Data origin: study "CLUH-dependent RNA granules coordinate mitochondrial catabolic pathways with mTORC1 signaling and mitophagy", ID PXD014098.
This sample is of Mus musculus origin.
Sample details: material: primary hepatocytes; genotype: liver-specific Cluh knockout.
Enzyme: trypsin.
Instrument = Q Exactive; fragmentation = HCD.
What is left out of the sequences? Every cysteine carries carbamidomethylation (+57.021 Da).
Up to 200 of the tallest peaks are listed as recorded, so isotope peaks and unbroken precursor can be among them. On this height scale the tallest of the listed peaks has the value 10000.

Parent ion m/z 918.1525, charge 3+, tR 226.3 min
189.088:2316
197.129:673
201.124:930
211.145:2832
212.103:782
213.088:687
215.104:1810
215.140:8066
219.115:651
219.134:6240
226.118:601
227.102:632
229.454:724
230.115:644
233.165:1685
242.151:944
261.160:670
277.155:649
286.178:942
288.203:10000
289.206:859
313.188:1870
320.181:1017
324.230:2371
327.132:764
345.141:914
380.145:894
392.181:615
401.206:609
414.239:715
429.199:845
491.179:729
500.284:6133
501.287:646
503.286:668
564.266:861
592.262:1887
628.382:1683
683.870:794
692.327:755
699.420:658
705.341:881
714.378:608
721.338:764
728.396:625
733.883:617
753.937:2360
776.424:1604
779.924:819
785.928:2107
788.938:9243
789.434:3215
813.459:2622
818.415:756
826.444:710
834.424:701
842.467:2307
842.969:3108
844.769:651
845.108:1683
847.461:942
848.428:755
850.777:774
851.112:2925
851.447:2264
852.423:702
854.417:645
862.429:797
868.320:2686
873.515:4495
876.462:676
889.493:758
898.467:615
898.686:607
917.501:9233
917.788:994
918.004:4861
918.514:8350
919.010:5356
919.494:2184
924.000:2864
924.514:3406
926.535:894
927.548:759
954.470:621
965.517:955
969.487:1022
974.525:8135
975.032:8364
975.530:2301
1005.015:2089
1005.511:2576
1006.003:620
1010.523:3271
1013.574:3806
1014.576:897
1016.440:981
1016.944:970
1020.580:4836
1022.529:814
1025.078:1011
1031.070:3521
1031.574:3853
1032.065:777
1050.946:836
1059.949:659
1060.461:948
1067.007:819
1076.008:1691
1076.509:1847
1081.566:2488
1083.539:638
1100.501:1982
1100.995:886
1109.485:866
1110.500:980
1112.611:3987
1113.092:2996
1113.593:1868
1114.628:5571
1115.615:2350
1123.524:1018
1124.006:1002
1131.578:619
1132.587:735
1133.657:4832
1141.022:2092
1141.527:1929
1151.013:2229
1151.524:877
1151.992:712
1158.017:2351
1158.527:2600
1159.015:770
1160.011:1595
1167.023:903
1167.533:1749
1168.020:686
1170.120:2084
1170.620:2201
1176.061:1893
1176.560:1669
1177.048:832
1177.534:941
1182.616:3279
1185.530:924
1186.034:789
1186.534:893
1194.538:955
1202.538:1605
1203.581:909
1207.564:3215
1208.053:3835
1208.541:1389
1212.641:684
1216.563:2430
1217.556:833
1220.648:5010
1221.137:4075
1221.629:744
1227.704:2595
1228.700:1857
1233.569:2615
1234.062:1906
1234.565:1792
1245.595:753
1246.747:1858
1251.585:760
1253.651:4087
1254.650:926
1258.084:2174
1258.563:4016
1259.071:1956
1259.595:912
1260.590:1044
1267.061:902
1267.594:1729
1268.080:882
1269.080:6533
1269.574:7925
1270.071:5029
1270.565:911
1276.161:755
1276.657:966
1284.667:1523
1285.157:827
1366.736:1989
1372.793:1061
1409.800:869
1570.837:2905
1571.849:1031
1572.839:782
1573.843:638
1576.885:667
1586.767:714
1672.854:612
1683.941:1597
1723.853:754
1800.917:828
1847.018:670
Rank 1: ALQTDYITYIDDLLTSINAKPDLR 99%
PTMs: none
Error: +0.9 ppm
Explained intensity: 29%
Bond coverage: 18 of 23
Precursor neutral mass: 2751.436 Da
Ions assigned: [(288.203, "y2"), (975.032, "y17^2 iso1"), (974.525, "y17^2"), (500.284, "y4"), (1114.628, "y10"), (1220.648, "y21^2"), (1112.611, "y19^2"), (1031.574, "y18^2 iso1"), (1013.574, "y9"), (1031.070, "y18^2"), (1182.616, "b10"), (842.969, "y15^2 iso1"), (1570.837, "y14"), (924.000, "y16^2"), (813.459, "y7"), (1227.704, "y11"), (842.467, "y15^2"), (975.530, "y17^2 iso2"), (1170.620, "y20^2 iso1"), (785.928, "y14^2"), (1170.120, "y20^2"), (313.188, "b3"), (1228.700, "y11 iso1"), (628.382, "y5"), (1683.941, "y15"), (1284.667, "y22^2"), (1571.849, "y14 iso1"), (1276.657, "y22-NH3^2 iso1"), (965.517, "y17-H2O^2"), (345.141, "internal QTD"), (1014.576, "y9 iso1"), (380.145, "internal TDY"), (926.535, "y8"), (289.206, "y2 iso1"), (1285.157, "y22^2 iso1"), (1572.839, "y14 iso2"), (327.132, "internal QTD-H2O"), (692.327, "b6"), (1276.161, "y22-NH3^2"), (414.239, "b4"), (1847.018, "y16"), (699.420, "y6"), (501.287, "y4 iso1"), (1573.843, "y14 iso3"), (392.181, "internal DYI")]